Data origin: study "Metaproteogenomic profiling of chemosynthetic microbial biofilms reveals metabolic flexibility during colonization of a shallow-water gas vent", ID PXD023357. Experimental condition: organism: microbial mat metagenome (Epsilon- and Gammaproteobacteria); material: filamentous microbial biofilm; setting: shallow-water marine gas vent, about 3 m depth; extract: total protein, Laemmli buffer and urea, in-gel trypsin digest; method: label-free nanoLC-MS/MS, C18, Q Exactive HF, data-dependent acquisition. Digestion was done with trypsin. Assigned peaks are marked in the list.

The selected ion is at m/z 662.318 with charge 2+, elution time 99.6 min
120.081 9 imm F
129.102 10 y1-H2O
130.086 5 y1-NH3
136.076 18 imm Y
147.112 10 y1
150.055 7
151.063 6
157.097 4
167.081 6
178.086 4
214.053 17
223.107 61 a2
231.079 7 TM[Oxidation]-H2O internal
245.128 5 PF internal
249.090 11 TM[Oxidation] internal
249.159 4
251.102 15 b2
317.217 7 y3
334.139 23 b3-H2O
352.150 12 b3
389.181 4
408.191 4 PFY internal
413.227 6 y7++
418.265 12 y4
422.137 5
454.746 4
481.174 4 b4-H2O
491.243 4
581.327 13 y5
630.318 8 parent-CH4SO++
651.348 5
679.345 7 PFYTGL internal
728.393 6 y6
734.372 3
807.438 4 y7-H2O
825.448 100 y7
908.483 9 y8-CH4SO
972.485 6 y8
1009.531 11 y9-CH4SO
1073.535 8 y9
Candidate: SYTM[Oxidation]PFYTGLK - firm, 99%
Chemical formula: C62H90N12O18S; Theoretical neutral mass: 1322.6217 Da; Intensity explained: 84%; Cleavages seen: 8 of 10; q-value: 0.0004; Order not fixed by the main ion series: S1-Y2, G9-L10